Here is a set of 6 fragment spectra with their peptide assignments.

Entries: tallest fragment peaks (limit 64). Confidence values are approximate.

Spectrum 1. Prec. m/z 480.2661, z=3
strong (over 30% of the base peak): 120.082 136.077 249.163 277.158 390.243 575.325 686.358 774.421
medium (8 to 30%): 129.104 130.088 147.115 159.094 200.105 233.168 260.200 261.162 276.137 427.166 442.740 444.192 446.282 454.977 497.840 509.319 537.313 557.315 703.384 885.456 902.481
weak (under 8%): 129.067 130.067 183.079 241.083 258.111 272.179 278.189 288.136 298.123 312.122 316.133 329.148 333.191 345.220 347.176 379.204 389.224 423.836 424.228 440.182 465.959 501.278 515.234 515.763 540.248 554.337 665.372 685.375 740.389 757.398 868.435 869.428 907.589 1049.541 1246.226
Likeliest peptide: LYLFQAQEWLK - almost certain
Error: +7.5 ppm
Matched intensity: 87%
Organism: Homo sapiens
Explained peaks: 147.115 = y1, 260.200 = y2, 446.282 = y3, 575.325 = y4, 703.384 = y5, 774.421 = y6, 902.481 = y7, 277.158 = b2, 390.243 = b3, 537.313 = b4, 665.372 = b5, 129.104 = y1-H2O, 130.088 = y1-NH3, 557.315 = y4-H2O, 685.375 = y5-H2O, 686.358 = y5-NH3, 757.398 = y6-NH3, 379.204 = y6-NH3²⁺, 885.456 = y7-NH3, 442.740 = y7-H2O²⁺, 249.163 = a2, 509.319 = a4, 200.105 = int QA, 233.168 = int LF-CO, 258.111 = int QE, 261.162 = int LF, 276.137 = int FQ, 288.136 = int EW-CO, 298.123 = int EW-H2O, 316.133 = int EW, 329.148 = int AQE, 347.176 = int FQA, 389.224 = int LFQ, 424.228 = int YLF, 444.192 = int QEW, 515.234 = int AQEW, 120.082 = imm(F), 136.077 = imm(Y), 159.094 = imm(W)

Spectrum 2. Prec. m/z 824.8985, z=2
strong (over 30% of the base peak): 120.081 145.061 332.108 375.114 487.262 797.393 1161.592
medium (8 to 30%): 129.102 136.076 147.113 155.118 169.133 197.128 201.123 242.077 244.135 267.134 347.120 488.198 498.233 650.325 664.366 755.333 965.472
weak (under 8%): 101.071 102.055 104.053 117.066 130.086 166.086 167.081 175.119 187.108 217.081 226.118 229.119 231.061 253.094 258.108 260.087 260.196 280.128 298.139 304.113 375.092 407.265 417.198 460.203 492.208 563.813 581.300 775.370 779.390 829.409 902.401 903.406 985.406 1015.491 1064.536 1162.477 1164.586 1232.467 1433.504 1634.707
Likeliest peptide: [+43.0058]-TDDIPVWDQEFLK - almost certain
Error: +2.7 ppm
Matched intensity: 59%
Organism: Homo sapiens
Explained peaks: 147.113 = y1, 260.196 = y2, 407.265 = y3, 664.366 = y5, 779.390 = y6, 965.472 = y7, 1064.536 = y8, 1161.592 = y9, 581.300 = y9²⁺, 145.061 = b1, 260.087 = b2, 375.114 = b3, 488.198 = b4, 129.102 = y1-H2O, 130.086 = y1-NH3, 242.077 = b2-H2O, 117.066 = a1, 347.120 = a3, 460.203 = a4, 169.133 = int PV-CO, 197.128 = int PV, 201.123 = int DI-CO, 229.119 = int DI, 231.061 = int DD, 258.108 = int QE, 498.233 = int PVWD, 755.333 = int PVWDQE, 101.071 = imm(Q), 102.055 = imm(E), 120.081 = imm(F)

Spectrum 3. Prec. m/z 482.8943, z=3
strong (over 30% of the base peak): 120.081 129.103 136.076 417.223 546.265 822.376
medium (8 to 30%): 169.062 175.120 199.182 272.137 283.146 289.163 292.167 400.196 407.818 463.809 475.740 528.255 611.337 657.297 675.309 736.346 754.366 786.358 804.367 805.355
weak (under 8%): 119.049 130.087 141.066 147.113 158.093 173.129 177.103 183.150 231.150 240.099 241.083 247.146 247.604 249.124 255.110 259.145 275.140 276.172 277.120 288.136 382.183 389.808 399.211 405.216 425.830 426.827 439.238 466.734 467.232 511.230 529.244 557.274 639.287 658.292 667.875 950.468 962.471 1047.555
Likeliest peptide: EGFYKFEEQNR - almost certain
Error: +2.4 ppm
Matched intensity: 69%
Organism: Homo sapiens
Explained peaks: 175.120 = y1, 289.163 = y2, 417.223 = y3, 546.265 = y4, 675.309 = y5, 822.376 = y6, 950.468 = y7, 475.740 = y7²⁺, 557.274 = y8²⁺, 158.093 = y1-NH3, 272.137 = y2-NH3, 399.211 = y3-H2O, 400.196 = y3-NH3, 528.255 = y4-H2O, 529.244 = y4-NH3, 657.297 = y5-H2O, 804.367 = y6-H2O, 805.355 = y6-NH3, 466.734 = y7-H2O²⁺, 467.232 = y7-NH3²⁺, 169.062 = b2-H2O, 754.366 = b6-H2O, 249.124 = int FE-CO, 276.172 = int KF, 277.120 = int FE, 292.167 = int YK, 405.216 = int KFE, 439.238 = int FYK, 120.081 = imm(F), 136.076 = imm(Y)

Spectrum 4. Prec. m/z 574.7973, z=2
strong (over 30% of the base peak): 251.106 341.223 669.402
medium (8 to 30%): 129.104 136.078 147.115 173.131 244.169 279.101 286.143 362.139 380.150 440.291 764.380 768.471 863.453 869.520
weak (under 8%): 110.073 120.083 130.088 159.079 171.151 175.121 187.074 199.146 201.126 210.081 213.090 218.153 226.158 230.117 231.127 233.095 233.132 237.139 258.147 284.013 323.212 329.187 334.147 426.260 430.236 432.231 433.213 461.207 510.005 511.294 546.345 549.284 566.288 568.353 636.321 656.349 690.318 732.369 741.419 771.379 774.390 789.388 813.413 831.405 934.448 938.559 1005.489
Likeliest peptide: DYTVTQVPPK at M+1 - highly likely
Matched intensity: 75%
Organism: Homo sapiens
Explained peaks: 147.115 = y1, 244.169 = y2, 341.223 = y3, 440.291 = y4, 568.353 = y5, 669.402 = y6, 768.471 = y7, 869.520 = y8, 279.101 = b2, 380.150 = b3, 129.104 = y1-H2O, 130.088 = y1-NH3, 226.158 = y2-H2O, 323.212 = y3-H2O, 426.260 = y8-H2O²⁺, 362.139 = b3-H2O, 461.207 = b4-H2O, 690.318 = b6-H2O, 789.388 = b7-H2O, 251.106 = a2, 173.131 = int TV-CO, 201.126 = int TV, 230.117 = int TQ, 329.187 = int VTQ, 430.236 = int TVTQ, 136.078 = imm(Y)

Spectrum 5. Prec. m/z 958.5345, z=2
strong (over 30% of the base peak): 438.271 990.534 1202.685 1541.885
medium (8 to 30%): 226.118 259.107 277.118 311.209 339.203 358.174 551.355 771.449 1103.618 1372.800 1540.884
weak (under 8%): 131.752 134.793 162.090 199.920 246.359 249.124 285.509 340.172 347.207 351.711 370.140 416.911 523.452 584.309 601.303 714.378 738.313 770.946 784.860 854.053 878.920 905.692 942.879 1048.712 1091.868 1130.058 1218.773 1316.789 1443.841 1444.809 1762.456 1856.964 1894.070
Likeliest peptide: [+42.0106]-FSVPAGIVIPSFQALTAR - almost certain
Error: -1.2 ppm
Matched intensity: 81%
Organism: Homo sapiens
Explained peaks: 347.207 = y3, 990.534 = y9, 1103.618 = y10, 1202.685 = y11, 1372.800 = y13, 1443.841 = y14, 1540.884 = y15, 770.946 = y15²⁺, 277.118 = b2, 601.303 = b6, 714.378 = b7, 259.107 = b2-H2O, 358.174 = b3-H2O, 162.090 = a1, 249.124 = a2, 226.118 = int PAG, 339.203 = int PAGI, 438.271 = int PAGIV, 551.355 = int PAGIVI, 771.449 = y15²⁺ 13C, 1541.885 = y15 13C

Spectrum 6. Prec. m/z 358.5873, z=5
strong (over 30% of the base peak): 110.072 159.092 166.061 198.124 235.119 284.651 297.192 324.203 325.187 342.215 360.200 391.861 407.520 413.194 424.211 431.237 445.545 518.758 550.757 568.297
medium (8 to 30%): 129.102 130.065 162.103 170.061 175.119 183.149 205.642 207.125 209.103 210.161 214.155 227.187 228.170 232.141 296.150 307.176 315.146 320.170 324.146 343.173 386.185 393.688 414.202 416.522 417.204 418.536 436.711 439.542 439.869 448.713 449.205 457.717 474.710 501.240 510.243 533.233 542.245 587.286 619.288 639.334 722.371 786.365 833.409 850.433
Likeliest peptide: KVNIPHWQM[+15.9949]AHAQGR - almost certain
Error: -0.0 ppm
Matched intensity: 68%
Organism: Homo sapiens
Explained peaks: 175.119 = y1, 232.141 = y2, 360.200 = y3, 431.237 = y4, 568.297 = y5, 284.651 = y5²⁺, 639.334 = y6, 320.170 = y6²⁺, 786.365 = y7, 393.688 = y7²⁺, 457.717 = y8²⁺, 550.757 = y9²⁺, 619.288 = y10²⁺, 413.194 = y10³⁺, 445.545 = y11³⁺, 228.170 = b2, 342.215 = b3, 343.173 = y3-NH3, 722.371 = y7-CH4SO, 850.433 = y8-CH4SO, 449.205 = y8-NH3²⁺, 518.758 = y9-CH4SO²⁺, 542.245 = y9-NH3²⁺, 587.286 = y10-CH4SO²⁺, 210.161 = b2-H2O, 324.203 = b3-H2O, 325.187 = b3-NH3, 207.125 = int PH-CO, 209.103 = int AH, 235.119 = int PH, 296.150 = int HW-CO, 315.146 = int WQ, 324.146 = int HW, 110.072 = imm(H), 159.092 = imm(W)

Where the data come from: This one is from Homo sapiens. The digestion used trypsin. Fragmentation mode: HCD.